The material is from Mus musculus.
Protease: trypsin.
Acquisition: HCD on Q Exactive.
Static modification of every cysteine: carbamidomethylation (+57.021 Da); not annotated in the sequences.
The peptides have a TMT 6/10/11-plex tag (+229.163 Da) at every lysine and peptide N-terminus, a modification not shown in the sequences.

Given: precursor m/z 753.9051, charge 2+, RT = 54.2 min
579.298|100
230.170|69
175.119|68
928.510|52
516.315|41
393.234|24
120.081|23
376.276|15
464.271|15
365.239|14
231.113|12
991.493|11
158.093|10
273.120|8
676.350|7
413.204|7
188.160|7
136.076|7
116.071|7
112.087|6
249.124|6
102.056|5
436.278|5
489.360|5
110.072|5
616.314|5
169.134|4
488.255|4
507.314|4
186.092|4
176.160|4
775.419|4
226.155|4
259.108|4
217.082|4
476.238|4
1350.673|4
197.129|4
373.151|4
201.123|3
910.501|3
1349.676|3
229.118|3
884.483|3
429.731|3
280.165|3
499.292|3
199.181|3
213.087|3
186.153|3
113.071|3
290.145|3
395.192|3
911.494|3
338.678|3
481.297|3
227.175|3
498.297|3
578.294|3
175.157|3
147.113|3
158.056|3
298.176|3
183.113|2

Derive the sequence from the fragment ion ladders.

Precursor m/z = 753.9051, charge = 2+, neutral mass = 1505.796 Da.

Start at 19.018 (water plus a proton) and follow the y series from the C-terminus:
y1 175.119: +156.101 = R
y2 290.145: +115.026 = D
y4 516.315: +226.170 = maybe L/I + L/I
y ion 928.510: +412.195 = unidentified residues
From the end of the y ladder to the whole peptide (MH+): 578.29 = a gap (could be W + Y, after taking off the terminal +229.16, in either order)

b ions: N-terminus first, starting mass one proton (1.007):
b1 393.234: +392.227 = Y with the terminal +229.16
b2 464.271: +71.037 = A
b3 579.298: +115.027 = D
b4 676.350: +97.052 = P
b5 775.419: +99.069 = V
b7 991.493: +216.074 = a gap (could be D + T, or E + S, in either order)

That gives YADPV{216.074}{226.170}DR; these steps do not settle the rest.

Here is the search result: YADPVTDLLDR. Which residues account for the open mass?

The gap of 216.074 is TD, calculated 216.075.
The gap of 226.170 is LL, calculated 226.168.
The whole peptide comes to 1505.793 Da, against 1505.796 measured.

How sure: 99%
Annotation: 112.087 Imm-R-NH3, 136.076 Imm-Y, 158.093 y1-NH3+, 169.134 internal PV-CO, 175.119 y1+, 183.113 internal VT-H2O, 197.129 internal PV, 199.181 internal LL-CO, 201.123 internal VT, 213.087 internal DP, 217.082 internal TD, 227.175 internal LL, 229.118 internal DL, 230.170 whole tag, 273.120 y2-NH3+, 280.165 internal PVT-H2O, 290.145 y2+, 298.176 internal PVT, 365.239 a1+, 393.234 b1+, 413.204 internal DPVT, 436.278 a2+, 464.271 b2+, 499.292 y4-NH3+, 516.315 y4+, 579.298 b3+, 676.350 b4+, 775.419 b5+, 910.501 y8-H2O+, 928.510 y8+, 991.493 b7+